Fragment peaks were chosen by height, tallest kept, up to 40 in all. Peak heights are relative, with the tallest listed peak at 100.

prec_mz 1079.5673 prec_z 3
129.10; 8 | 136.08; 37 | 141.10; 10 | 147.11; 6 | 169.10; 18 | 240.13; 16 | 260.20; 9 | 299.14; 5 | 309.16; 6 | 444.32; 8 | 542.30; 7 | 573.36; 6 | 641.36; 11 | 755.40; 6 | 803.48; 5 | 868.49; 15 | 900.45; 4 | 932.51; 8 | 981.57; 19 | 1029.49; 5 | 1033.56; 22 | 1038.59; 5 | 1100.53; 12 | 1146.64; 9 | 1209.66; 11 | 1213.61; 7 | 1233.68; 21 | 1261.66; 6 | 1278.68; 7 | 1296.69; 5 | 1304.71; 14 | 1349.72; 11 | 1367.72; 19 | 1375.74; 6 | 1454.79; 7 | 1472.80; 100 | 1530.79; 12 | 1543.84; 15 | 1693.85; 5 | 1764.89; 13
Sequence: KGGGEIVNLLGNGSAYYAPAASLTEMVEAILK
Conf.: secure
Calculated monoisotopic mass: 3235.6799 Da
Error: +0.1 ppm
Bonds covered: 22 of 31
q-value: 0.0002
Taxon: Bacillus subtilis
Order not shown by the fragments: K1-I6, N12-G13, E25-V27, A29-I30
Explained peaks:
129.10	y1-18
136.08	Y immonium
147.11	y1
169.10	b2-17
240.13	internal-APA
260.20	y2
444.32	y4
542.30	b6
573.36	y5
641.36	b7
755.40	b8
868.49	b9
932.51	y8
981.57	b10
1033.56	y9
1038.59	b11
1146.64	y10
1209.66	b13
1233.68	y11
1278.68	b14-18
1296.69	b14
1304.71	y12
1349.72	b15-18
1367.72	b15
1375.74	y13
1454.79	y14-18
1472.80	y14
1530.79	b16
1543.84	y15
1693.85	b17
1764.89	b18

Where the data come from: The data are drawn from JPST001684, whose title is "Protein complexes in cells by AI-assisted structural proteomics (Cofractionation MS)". Sampled organism(s): Bacillus subtilis subsp. subtilis str. 168. Experimental condition: strain: 168. The proteins underwent trypsin digestion. Acquisition instrument: Q Exactive.